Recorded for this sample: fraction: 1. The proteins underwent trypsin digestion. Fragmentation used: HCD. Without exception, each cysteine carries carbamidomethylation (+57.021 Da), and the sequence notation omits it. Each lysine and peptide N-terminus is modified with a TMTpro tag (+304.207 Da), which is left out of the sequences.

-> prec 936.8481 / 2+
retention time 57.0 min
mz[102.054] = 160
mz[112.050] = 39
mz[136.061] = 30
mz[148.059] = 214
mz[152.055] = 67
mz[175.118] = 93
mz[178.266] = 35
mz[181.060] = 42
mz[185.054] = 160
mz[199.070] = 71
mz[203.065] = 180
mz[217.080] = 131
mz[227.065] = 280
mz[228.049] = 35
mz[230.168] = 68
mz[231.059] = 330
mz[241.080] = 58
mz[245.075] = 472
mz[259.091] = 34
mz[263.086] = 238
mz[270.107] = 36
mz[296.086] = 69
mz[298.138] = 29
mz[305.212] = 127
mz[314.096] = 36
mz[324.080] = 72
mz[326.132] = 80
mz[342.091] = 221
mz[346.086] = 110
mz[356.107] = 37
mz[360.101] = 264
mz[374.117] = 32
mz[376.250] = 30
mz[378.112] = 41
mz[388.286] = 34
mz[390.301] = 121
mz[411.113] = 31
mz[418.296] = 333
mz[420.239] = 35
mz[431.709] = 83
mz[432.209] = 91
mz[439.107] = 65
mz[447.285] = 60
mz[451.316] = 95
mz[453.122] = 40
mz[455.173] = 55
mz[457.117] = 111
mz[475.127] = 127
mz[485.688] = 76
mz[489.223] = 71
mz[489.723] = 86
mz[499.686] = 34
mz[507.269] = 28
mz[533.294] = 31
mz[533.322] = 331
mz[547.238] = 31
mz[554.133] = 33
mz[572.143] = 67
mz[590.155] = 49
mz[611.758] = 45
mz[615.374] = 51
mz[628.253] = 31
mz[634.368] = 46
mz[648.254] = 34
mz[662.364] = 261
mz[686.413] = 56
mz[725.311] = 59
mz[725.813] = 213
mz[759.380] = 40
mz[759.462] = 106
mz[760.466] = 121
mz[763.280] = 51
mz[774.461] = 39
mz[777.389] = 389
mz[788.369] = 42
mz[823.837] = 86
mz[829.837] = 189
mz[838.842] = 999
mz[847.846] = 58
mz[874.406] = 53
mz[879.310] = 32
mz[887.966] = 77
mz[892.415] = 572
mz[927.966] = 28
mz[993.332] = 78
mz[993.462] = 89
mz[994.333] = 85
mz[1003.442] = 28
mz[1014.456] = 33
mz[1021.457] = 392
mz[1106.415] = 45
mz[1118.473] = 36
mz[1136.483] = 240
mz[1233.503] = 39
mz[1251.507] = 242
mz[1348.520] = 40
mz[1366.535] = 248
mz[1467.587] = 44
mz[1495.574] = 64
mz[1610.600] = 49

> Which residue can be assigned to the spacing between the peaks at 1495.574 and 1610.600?
The difference is 115.026, which corresponds to aspartate (D), residue mass 115.027.

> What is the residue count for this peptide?
It has 13 residues.

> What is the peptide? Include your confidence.
LDEDDEDDDEDDE
Reliability: firm
Other candidates: none

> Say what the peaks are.
Imm-E 102.054, y1 148.059, DD-CO internal 203.065, DD internal 231.059, y2-H2O 245.075, y2 263.086, whole tag 305.212, DDD internal 346.086, y3-H2O 360.101, y3 378.112, a1 390.301, b1 418.296, DEDD internal 475.127, b2 533.322, a3 634.368, b3 662.364, b4-H2O 759.380, b4 777.389, b5-H2O 874.406, b5 892.415, a6 993.462, b6-H2O 1003.442, b6 1021.457, b7-H2O 1118.473, b7 1136.483, b8-H2O 1233.503, b8 1251.507, b9-H2O 1348.520, b9 1366.535, a10 1467.587, b10 1495.574, b11 1610.600

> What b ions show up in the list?
b1, b2, b3, b4, b5, b6, b7, b8, b9, b10 and b11.

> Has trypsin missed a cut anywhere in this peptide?
No missed cleavages.

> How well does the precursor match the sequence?
Calculation gives m/z 936.8511, hence an error of -3.2 ppm.

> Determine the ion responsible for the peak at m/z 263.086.
Ion y2 is the peak at m/z 263.086: the last 2 residues (DE), charge 1+.